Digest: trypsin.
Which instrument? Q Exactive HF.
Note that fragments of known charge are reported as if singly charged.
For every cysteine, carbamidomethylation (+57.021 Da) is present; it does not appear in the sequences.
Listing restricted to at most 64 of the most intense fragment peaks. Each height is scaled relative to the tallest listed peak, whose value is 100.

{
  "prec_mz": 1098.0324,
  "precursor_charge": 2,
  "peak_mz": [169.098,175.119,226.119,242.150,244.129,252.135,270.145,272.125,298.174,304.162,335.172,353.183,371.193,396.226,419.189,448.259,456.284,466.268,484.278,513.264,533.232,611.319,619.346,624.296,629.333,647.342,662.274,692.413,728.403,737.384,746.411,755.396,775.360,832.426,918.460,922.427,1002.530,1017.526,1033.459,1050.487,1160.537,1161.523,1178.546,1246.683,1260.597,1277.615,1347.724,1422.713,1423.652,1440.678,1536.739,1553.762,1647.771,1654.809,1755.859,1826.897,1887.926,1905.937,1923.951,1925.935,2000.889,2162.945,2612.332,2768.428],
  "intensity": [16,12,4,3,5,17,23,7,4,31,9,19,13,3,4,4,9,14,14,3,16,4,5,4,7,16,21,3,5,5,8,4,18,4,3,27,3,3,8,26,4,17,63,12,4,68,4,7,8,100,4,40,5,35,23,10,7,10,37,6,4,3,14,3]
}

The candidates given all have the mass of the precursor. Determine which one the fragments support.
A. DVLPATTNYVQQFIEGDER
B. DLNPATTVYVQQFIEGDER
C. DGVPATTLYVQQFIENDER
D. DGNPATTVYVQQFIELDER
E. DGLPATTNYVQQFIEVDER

C
A count of matched b and y ions gives 3 for A, 4 for B, 20 for C, 3 for D and 4 for E.

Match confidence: confident, 99%
Fragment matches: 169.098 PA internal | 175.119 y(1) | 244.129 a(3) | 252.135 PAT-H2O internal | 270.145 PAT internal | 272.125 b(3) | 304.162 y(2) | 371.193 PATT internal | 419.189 y(3) | 484.278 PATTL internal | 533.232 y(4) | 624.296 b(7)-H2O | 647.342 PATTLY internal | 662.274 y(5) | 737.384 b(8)-H2O | 755.396 b(8) | 775.360 y(6) | 918.460 b(9) | 922.427 y(7) | 1017.526 b(10) | 1033.459 y(8)-NH3 | 1050.487 y(8) | 1160.537 y(9)-H2O | 1161.523 y(9)-NH3 | 1178.546 y(9) | 1260.597 y(10)-NH3 | 1277.615 y(10) | 1423.652 y(11)-NH3 | 1440.678 y(11) | 1536.739 y(12)-NH3 | 1553.762 y(12) | 1654.809 y(13) | 1755.859 y(14) | 1826.897 y(15) | 1905.937 y(16)-H2O | 1923.951 y(16)